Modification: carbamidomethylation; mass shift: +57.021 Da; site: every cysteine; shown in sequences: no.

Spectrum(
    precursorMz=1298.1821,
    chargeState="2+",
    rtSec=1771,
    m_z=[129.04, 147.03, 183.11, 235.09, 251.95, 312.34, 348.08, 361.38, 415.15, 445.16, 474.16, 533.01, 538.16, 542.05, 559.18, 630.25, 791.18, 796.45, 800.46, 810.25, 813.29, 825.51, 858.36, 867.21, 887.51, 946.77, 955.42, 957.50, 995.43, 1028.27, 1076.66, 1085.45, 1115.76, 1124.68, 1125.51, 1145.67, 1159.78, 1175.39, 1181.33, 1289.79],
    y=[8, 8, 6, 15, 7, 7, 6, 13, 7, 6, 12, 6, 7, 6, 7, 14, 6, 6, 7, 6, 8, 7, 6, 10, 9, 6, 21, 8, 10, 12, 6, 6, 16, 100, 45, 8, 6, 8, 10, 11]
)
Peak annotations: 129.04 y1-H2O | 147.03 y1 | 235.09 b2 | 348.08 b3 | 361.38 y3 | 445.16 b4 | 474.16 y4 | 542.05 b5 | 630.25 y6 | 1115.76 y22-H2O++ or y11-H2O | 1124.68 y22++ | 1181.33 y23++
Candidates:
1. YALPPGYEADKVASTLSSDGVLTIK (90%)
Modifications: none; Formula: C117H187N27O39; Monoisotopic mass: 2594.3479 Da; Backbone bonds with an ion: 8 of 24; Source protein: Heat shock protein 23 (Hsp23, P02516); Taxon: Drosophila melanogaster; Observed mass: 2594.350 Da; Residues the ladder does not order: Y1-A2, G6-D19, G20-V21, T23-I24

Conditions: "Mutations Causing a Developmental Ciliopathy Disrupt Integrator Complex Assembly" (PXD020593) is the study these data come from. The study's record names Drosophila melanogaster and Homo sapiens. Recorded for this sample: strain: S2. The peptides result from digestion with trypsin. Instrument = Orbitrap Fusion. Fragment m/z values are accurate only to about 0.5.